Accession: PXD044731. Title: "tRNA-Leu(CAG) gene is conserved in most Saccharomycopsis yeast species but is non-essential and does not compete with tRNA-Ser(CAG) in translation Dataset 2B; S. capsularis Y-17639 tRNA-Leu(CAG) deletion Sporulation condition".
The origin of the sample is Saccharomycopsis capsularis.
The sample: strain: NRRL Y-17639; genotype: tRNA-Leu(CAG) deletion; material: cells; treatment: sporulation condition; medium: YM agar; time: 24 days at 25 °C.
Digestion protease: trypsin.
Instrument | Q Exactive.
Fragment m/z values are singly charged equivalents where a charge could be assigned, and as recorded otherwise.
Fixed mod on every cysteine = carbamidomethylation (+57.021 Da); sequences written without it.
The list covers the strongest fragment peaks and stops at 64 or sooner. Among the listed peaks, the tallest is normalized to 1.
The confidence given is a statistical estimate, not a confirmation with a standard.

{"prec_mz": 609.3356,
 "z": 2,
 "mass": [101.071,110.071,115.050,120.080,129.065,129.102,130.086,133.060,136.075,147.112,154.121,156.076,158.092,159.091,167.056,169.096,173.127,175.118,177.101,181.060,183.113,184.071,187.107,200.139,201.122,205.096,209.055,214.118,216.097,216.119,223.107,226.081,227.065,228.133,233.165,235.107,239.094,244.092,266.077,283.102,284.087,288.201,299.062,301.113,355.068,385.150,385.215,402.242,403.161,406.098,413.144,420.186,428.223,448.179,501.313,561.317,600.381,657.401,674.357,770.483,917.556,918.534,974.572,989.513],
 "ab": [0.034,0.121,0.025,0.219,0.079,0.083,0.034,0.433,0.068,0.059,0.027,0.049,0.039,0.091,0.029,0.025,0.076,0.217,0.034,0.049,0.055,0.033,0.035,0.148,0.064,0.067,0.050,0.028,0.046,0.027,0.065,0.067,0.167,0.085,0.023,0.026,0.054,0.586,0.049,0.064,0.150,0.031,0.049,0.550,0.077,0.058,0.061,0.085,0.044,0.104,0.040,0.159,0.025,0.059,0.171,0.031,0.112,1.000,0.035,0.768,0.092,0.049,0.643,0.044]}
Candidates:
1) DQGFLGVVNIR (99%)
PTMs: none | Formula: C54H88N16O16 | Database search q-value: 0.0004
Interpreted peaks:
m/z 175.118: y1+
m/z 288.201: y2+
m/z 402.242: y3+
m/z 501.313: y4+
m/z 600.381: y5+
m/z 657.401: y6+
m/z 770.483: y7+
m/z 917.556: y8+
m/z 974.572: y9+
m/z 244.092: b2+
m/z 301.113: b3+
m/z 448.179: b4+
m/z 158.092: y1-NH3+
m/z 385.215: y3-NH3+
m/z 226.081: b2-H2O+
m/z 227.065: b2-NH3+
m/z 283.102: b3-H2O+
m/z 284.087: b3-NH3+
m/z 216.097: a2+
m/z 420.186: a4+
m/z 177.101: internal GF-CO
m/z 200.139: internal NI-CO
m/z 205.096: internal GF
m/z 214.118: internal VN
m/z 228.133: internal NI
m/z 101.071: immonium Q
m/z 120.080: immonium F